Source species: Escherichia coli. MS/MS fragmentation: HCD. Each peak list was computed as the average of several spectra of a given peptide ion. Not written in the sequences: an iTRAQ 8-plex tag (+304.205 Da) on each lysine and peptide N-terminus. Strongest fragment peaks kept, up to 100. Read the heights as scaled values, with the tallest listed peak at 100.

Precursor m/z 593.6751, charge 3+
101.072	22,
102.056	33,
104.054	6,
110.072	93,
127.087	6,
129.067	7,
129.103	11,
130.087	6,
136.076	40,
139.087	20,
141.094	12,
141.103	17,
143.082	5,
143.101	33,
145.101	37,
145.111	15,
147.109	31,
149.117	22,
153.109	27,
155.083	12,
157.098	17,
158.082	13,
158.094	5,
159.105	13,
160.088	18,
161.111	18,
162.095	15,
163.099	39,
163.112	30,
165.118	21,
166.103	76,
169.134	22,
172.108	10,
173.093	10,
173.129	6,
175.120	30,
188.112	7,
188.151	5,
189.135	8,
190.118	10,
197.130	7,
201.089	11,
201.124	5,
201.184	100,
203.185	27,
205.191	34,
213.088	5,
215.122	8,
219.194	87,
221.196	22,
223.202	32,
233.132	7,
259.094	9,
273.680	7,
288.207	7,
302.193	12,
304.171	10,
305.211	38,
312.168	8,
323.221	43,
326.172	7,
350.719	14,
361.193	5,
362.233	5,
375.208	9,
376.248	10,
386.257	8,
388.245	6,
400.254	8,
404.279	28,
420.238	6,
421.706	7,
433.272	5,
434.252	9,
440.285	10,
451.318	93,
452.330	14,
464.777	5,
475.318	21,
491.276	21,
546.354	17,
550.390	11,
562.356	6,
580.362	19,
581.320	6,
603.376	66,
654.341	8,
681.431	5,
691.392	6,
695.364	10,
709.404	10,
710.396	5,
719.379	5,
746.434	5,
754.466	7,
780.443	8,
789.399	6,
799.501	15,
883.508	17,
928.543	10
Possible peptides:
#1 VAAGPVEAAEEK (prob. 0.99)
PTMs: only the fixed ones
Share of listed intensity explained: 20%
Bonds covered: 10 of 11
Protein: Large ribosomal subunit protein bL12 (rplL, P0A7K2)
Protein's organism: Escherichia coli
Stretches of unproven order: P5-V6
Peak labels: 451.318 [y1] | 580.362 [y2] | 709.404 [y3] | 780.443 [y4] | 404.279 [b1] | 475.318 [b2] | 546.354 [b3] | 603.376 [b4] | 799.501 [b6] | 928.543 [b7] | 562.356 [y2-H2O] | 691.392 [y3-H2O] | 102.056 [imm(E)] | 305.211 [intact tag] | 710.396 [y3 13C]